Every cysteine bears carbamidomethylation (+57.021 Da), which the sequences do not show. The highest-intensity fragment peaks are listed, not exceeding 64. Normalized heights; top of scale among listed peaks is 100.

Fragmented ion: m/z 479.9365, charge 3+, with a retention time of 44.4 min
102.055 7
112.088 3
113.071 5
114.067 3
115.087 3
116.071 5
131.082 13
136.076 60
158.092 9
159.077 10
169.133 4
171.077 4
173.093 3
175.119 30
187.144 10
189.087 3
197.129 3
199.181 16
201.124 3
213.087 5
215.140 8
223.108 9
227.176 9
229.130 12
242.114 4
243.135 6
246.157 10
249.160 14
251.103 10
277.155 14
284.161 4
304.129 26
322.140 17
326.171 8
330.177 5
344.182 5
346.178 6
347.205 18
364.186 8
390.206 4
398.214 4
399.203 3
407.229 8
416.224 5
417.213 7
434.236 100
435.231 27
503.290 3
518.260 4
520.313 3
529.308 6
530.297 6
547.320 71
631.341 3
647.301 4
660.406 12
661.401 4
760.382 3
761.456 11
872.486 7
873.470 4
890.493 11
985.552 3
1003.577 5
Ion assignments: y1+ +R at 175.119, y2+ +A at 246.157, y3+ +T at 347.205, y4+ +S at 434.236, y5+ +L at 547.320, y6+ +L at 660.406, y7+ +T at 761.456, y8+ +E at 890.493, y9+ +I at 1003.577, b2+ +AS at 159.077, b3+ +Y at 322.140, y1-NH3+ at 158.092, y2-NH3+ at 229.130, y3-NH3+ at 330.177, y4-H2O+ at 416.224, y5-H2O+ at 529.308, y8-H2O+ at 872.486, b3-H2O+ at 304.129, b4-H2O+ at 417.213, b5-H2O+ at 530.297, b7-H2O+ at 760.382, b8-H2O+ at 873.470, a2+ at 131.082, int(ST-H2O) at 171.077, int(TA) at 173.093, int(TL-CO) at 187.144, int(ST) at 189.087, int(TL-H2O) at 197.129, int(LI-CO) at 199.181, int(LS) at 201.124, int(TL) at 215.140, int(SY-CO) at 223.108, int(LI) at 227.176, int(IE) at 243.135, int(YL-CO) at 249.160, int(SY) at 251.103, int(YL) at 277.155, int(IET-H2O) at 326.171, int(IET) at 344.182, int(SYL-H2O) at 346.178, int(SYL) at 364.186, imm(E) at 102.055, imm(R-NH3) at 112.088, imm(Y) at 136.076
ID: ASYLIETLLSTAR
How sure: almost certain
Molecular formula: C64H108N16O21
Backbone bonds with an ion: 11 of 12
Source protein: Pyruvate dehydrogenase E1 component (aceE, A0A291IPE1)
Location: 37-49
Measured neutral mass: 1436.788 Da
Stretches of unproven order: A1-S2

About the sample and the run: organism=Methylomonas sp. Sample details: strain: DH-1; material: cells; medium: nitrate mineral salts medium with 20% methane. The peptides come from proteins digested with trypsin. Recorded with HCD fragmentation (instrument: Q Exactive Plus).